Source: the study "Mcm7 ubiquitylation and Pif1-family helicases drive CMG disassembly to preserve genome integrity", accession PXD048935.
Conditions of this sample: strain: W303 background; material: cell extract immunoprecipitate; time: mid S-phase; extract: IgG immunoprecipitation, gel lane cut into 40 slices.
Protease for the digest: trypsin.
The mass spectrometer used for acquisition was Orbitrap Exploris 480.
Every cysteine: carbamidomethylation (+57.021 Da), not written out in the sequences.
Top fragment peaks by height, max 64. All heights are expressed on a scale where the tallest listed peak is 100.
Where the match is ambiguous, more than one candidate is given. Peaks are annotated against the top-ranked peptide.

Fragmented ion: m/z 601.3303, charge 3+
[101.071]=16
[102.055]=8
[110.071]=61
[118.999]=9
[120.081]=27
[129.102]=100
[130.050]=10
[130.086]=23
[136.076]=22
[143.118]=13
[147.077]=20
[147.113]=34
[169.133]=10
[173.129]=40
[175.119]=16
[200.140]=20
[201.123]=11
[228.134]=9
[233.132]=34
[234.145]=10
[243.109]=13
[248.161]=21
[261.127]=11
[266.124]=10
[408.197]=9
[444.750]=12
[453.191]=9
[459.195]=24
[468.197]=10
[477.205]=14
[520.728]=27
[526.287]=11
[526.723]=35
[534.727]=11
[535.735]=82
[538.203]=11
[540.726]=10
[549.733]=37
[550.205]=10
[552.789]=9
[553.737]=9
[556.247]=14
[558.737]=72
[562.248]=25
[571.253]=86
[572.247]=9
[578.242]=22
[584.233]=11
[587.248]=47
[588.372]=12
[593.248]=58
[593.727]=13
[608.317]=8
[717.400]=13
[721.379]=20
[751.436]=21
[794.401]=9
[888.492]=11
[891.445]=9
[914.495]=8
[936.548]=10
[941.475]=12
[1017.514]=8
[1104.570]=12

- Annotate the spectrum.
  y_1 +K at 147.113, y_2 +T at 248.161, y_5 +LNI at 588.372, y_6 +Y at 751.436, y_7 +H at 888.492, y_7 2+ at 444.750, y_9 +SE at 1104.570, y_9 2+ at 552.789, b_8 at 914.495, b_9 2+ +H at 526.287, b_12 2+ +YLN at 721.379, y_1-H2O at 129.102, y_1-NH3 at 130.086, immonium Q at 101.071, immonium E at 102.055, immonium H at 110.071, immonium Y at 136.076

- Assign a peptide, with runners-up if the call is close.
  KNQTILSEHYLNITK (confidence 99%)

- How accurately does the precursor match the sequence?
  Error -2.4 ppm vs. calculated m/z 601.3317.

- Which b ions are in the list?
  b8, b9 and b12.

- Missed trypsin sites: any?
  1, namely after K1.